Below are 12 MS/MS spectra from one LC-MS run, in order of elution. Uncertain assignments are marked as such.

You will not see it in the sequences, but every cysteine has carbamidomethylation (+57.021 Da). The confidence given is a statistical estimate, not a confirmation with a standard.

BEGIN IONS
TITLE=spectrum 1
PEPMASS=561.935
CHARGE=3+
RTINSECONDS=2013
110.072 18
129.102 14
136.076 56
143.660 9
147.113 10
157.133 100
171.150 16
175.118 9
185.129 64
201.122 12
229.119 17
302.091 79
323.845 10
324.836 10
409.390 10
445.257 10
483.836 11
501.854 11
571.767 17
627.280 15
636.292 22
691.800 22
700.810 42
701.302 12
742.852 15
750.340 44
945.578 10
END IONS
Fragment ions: 157.133 [a2] | 185.129 [b2] | 750.340 [y13^2] | 700.810 [y12^2] | 636.292 [y11^2] | 691.800 [y12-H2O^2] | 110.072 [H immonium] | 571.767 [y10^2] | 229.119 [int VE] | 627.280 [y11-H2O^2] | 445.257 [y4] | 175.118 [y1]
Sequence: ALVEETTDHQDVNGR
Certainty: 0.90

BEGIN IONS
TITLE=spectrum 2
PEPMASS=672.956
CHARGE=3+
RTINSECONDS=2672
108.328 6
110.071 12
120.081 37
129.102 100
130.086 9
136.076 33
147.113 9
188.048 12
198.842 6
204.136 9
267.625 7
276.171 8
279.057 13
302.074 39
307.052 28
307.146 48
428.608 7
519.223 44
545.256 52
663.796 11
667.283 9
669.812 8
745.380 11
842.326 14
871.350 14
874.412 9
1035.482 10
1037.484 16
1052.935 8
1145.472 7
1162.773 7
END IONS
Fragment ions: 129.102 [y1-H2O] | 307.146 [y2] | 519.223 [y4] | 120.081 [F immonium] | 136.076 [Y immonium] | 871.350 [y13^2] | 842.326 [y6] | 110.071 [H immonium] | 147.113 [y1] | 667.283 [precursor-NH3^3] | 130.086 [y1-NH3] | 669.812 [b10^2] | 276.171 [b2]
Sequence: FKELEHNNYYCPDCK
Certainty: 0.90

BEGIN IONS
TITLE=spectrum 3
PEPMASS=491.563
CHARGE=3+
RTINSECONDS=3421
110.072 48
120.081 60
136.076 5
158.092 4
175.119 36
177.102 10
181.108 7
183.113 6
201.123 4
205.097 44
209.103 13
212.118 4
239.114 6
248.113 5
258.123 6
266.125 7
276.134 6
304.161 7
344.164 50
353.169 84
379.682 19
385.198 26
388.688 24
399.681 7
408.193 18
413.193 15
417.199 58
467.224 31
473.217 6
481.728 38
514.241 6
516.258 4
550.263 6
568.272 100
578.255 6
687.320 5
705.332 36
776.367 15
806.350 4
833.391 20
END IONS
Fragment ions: 175.119 [y1] | 136.076 [Y immonium] | 201.123 [a2] | 158.092 [y1-NH3]
Sequence: EVMEM[Oxidation]LEEYKR
Certainty: 0.40
Runners-up: EVM[Oxidation]EMLEEYKR (0.20)
Localization is not certain.

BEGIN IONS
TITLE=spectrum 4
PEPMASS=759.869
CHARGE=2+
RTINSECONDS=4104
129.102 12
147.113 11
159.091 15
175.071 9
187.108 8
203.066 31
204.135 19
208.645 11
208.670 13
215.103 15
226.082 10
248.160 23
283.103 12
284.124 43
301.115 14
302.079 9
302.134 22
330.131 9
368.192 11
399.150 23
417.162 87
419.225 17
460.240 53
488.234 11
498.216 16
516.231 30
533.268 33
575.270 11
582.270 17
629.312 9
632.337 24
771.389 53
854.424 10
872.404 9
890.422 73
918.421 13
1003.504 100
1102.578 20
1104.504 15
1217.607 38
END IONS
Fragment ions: 1003.504 [y9] | 417.162 [b4] | 890.422 [y8] | 284.124 [b3-H2O] | 1217.607 [y11] | 533.268 [y5] | 203.066 [b2] | 516.231 [b5] | 632.337 [y6] | 399.150 [b4-H2O] | 302.134 [b3] | 1102.578 [y10] | 204.135 [y2] | 419.225 [y4] | 498.216 [b5-H2O] | 215.103 [int VD] | 129.102 [y1-H2O] | 147.113 [y1] | 488.234 [a5] | 175.071 [a2] | 872.404 [y8-H2O] | 629.312 [b6] | 187.108 [y2-NH3]
Sequence: DSVDVLEEVNSQGK
Certainty: 0.99
Probable co-eluting peptide: ENGLWM[Oxidation]PVDPDTK (2+, m/z 759.35): 248.160 [y2] | 301.115 [b3] | 460.240 [y4] | 575.270 [y5] | 771.389 [y7] | 918.421 [y8] | 1104.504 [y9]

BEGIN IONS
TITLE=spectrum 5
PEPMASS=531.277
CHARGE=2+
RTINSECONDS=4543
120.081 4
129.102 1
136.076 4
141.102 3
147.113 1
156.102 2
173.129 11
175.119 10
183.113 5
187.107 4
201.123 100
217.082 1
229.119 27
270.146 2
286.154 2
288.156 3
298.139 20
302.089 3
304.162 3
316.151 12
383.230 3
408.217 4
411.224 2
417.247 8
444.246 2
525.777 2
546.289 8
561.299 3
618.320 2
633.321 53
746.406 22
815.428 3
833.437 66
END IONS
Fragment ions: 201.123 [a2] | 833.437 [y7] | 633.321 [y5] | 229.119 [b2] | 746.406 [y6] | 298.139 [b3-H2O] | 316.151 [b3] | 175.119 [y1] | 546.289 [y4] | 417.247 [y3] | 408.217 [y7-H2O^2] | 815.428 [y7-H2O] | 304.162 [y2] | 288.156 [a3] | 411.224 [b4-H2O] | 286.154 [y2-H2O] | 217.082 [int SE]
Sequence: DLSLSELER
Certainty: 0.99

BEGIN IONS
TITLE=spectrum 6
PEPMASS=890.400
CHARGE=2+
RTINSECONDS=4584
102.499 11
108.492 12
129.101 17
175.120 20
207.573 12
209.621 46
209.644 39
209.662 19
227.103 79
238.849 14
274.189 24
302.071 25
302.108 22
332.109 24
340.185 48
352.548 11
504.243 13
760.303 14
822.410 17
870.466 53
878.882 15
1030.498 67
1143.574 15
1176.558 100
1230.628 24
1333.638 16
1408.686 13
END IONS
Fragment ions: 1030.498 [y9] | 870.466 [y8] | 332.109 [b3] | 1230.628 [y11] | 274.189 [y2] | 175.120 [y1] | 1143.574 [y10] | 504.243 [y4]
Sequence: TDDMSSLCGPVIDDVR
Certainty: 0.99

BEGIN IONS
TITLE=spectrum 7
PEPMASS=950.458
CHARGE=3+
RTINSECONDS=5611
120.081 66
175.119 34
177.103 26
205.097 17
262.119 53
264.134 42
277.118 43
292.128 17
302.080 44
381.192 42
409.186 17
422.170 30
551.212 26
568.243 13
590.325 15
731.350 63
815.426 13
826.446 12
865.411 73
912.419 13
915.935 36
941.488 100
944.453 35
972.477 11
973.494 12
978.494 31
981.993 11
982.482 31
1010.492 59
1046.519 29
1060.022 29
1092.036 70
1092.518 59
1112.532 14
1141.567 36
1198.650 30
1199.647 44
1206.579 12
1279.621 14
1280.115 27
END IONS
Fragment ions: 1092.036 [y19^2] | 120.081 [F immonium] | 1010.492 [y18^2] | 264.134 [a2] | 1141.567 [y20^2] | 944.453 [precursor-H2O^3] | 175.119 [y1] | 978.494 [y18-CH4SO^2] | 422.170 [b3-NH3] | 1280.115 [y22^2 isotope] | 551.212 [b4-NH3] | 292.128 [b2] | 1279.621 [y22^2] | 568.243 [b4] | 973.494 [y17-NH3^2] | 981.993 [y17^2]
Sequence: QYFEVYGPVTDVAIM[Oxidation]YDQATNRPR
Certainty: 0.90

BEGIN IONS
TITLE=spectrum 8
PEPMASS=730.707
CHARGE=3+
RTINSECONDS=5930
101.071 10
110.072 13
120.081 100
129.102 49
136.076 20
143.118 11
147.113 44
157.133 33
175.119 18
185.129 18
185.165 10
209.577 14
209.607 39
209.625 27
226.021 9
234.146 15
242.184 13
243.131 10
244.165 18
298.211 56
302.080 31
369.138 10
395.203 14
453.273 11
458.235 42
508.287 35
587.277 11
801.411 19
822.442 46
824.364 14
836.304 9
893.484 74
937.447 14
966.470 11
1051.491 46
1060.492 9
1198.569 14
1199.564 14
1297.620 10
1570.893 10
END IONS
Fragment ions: 120.081 [F immonium] | 893.484 [y9] | 1051.491 [b10] | 822.442 [y8] | 508.287 [y4] | 157.133 [int AI-CO] | 136.076 [Y immonium] | 185.129 [int AI] | 175.119 [y1] | 395.203 [y3] | 1199.564 [b11 isotope] | 1198.569 [b11] | 824.364 [b7] | 937.447 [b8] | 1297.620 [b12]
Sequence: RDFYNGAIGGFVAGASVLGYR
Certainty: 0.90

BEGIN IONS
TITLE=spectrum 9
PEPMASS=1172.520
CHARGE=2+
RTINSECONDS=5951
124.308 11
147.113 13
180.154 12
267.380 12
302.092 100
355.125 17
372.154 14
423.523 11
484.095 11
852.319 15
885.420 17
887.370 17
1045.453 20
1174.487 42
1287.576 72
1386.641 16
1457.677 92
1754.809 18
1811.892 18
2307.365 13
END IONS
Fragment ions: 1457.677 [y12] | 1287.576 [y10] | 1174.487 [y9] | 1045.453 [y8] | 1811.892 [y16] | 355.125 [b3-H2O] | 887.370 [b8] | 885.420 [y7] | 1386.641 [y11] | 147.113 [y1]
Sequence: EENCGPTVAVIECPDFTFMK
Certainty: 0.90

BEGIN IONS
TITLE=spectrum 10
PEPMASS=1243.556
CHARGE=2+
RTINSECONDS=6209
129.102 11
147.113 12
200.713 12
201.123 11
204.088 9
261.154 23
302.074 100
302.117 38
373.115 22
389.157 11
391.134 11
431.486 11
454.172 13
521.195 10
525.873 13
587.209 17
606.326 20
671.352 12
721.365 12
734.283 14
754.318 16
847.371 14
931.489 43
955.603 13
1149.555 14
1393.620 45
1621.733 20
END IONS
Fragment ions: 1393.620 [y12] | 931.489 [y8] | 261.154 [y2] | 373.115 [b3-H2O] | 1621.733 [y14] | 606.326 [y5] | 587.209 [b5-H2O] | 847.371 [b7-H2O] | 734.283 [b6-H2O] | 147.113 [y1] | 129.102 [y1-H2O] | 201.123 [int TV]
Sequence: ECTVDFIDINMGCPIDM[Oxidation]VVNK
Certainty: 0.90

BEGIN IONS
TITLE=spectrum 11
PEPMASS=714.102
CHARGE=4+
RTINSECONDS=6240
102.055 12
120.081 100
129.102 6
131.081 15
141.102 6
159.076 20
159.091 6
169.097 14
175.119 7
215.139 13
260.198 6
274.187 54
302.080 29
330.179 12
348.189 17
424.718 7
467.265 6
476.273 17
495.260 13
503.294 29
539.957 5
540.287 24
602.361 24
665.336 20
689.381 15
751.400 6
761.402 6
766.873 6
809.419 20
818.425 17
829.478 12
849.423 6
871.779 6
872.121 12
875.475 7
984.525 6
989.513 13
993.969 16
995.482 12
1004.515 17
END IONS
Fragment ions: 120.081 [F immonium] | 818.425 [y7] | 476.273 [y4] | 1004.515 [y9-H2O] | 689.381 [y6] | 102.055 [E immonium] | 129.102 [y1-H2O] | 260.198 [y2] | 766.873 [b13^2]
Sequence: FAPHEGTKPFICFIGEGFENVSELK
Certainty: 0.60

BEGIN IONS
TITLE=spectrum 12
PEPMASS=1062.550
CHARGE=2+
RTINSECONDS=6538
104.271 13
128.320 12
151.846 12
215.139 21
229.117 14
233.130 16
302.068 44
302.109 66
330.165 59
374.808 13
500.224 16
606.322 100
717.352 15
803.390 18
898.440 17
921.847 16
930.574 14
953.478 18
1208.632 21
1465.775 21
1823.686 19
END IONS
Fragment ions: 606.322 [y5] | 330.165 [b3] | 1465.775 [y13] | 1208.632 [y10] | 215.139 [b2] | 803.390 [b8] | 898.440 [b9-H2O] | 717.352 [y6-NH3] | 229.117 [int DL]
Sequence: LTDLSEGSIVDLFQPQYAK
Certainty: 0.90

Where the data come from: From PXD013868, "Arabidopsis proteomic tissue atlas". The sample was taken from Arabidopsis thaliana. The sample: strain: Columbia-0; genotype: wild type. Proteolysis was carried out with trypsin. Setup: Q Exactive HF, HCD.